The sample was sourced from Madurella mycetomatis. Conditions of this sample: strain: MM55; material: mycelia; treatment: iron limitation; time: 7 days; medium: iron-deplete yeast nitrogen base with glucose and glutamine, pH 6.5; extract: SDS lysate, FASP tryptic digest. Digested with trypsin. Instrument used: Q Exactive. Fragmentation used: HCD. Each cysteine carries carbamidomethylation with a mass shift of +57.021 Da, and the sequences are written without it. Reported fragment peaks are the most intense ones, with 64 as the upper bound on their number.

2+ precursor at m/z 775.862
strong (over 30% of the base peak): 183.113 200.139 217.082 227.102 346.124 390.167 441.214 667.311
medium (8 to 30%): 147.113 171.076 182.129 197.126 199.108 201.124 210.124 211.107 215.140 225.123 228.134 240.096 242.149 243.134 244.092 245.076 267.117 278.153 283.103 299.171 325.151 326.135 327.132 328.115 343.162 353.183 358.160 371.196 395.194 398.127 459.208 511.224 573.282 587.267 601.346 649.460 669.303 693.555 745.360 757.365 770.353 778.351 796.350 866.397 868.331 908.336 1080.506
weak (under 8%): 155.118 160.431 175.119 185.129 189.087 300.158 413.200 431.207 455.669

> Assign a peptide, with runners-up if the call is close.
QVDQGNLEPEYMK, near certain, 99%

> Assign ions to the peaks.
y(1) = 147.113, a(2) = 200.139, b(2)-H2O = 210.124, b(2)-NH3 = 211.107, b(2) = 228.134, y(2) = 278.153, b(3)-H2O = 325.151, b(3)-NH3 = 326.135, b(3) = 343.162, y(6)-NH3^2+ = 390.167, y(3) = 441.214, y(5) = 667.311, y(6)-H2O = 778.351, y(6) = 796.350, b(8)-H2O = 866.397, y(9) = 1080.506

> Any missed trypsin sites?
None were missed.

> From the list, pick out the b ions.
b2 and b3.

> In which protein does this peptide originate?
Carnitine O-acetyltransferase, mitochondrial (MMYC01_200103, A0A150ASS9), residues 149 to 161.